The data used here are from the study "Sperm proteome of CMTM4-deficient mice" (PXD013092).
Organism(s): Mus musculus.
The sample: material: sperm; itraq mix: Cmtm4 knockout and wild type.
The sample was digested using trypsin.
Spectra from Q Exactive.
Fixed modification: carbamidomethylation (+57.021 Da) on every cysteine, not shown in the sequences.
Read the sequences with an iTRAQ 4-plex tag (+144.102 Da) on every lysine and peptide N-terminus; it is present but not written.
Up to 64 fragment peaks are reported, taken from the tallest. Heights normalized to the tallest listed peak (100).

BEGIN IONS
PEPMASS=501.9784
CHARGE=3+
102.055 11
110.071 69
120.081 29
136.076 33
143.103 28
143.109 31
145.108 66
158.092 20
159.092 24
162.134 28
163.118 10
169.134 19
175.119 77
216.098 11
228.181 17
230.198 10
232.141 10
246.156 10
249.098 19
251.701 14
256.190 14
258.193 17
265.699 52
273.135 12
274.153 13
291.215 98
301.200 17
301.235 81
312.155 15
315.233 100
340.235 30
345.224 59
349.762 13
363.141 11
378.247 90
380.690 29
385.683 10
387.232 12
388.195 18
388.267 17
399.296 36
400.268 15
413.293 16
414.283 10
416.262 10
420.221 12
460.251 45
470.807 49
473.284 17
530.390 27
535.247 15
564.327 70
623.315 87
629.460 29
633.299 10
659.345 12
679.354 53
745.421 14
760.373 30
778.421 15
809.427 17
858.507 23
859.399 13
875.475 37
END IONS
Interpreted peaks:
tag ion: 145.108
immonium W: 159.092
a1: 230.198
b1: 258.193
b2^2+: 265.699
y3-NH3^2+: 274.153
y1: 291.215
internal PVD: 312.155
b3^2+: 315.233
y2: 378.247
b5^2+: 413.293
b6^2+: 470.807
b2: 530.390
y3: 564.327
b3: 629.460
y4: 679.354
y5: 778.421
y6: 875.475
Suggested sequence: IKVPVDWSK
Reliability: near certain, 99%
Formula: C63[13C]9H118N15[15N]3O16
Calculated mass: 1502.9186 Da
Intensity explained: 41%
Cleavages seen: 8 of 8
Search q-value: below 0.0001
Source protein: Plastin-3 (Pls3, Q99K51)
Location: 436-444
Taxon: Mus musculus
Stretches of unproven order: none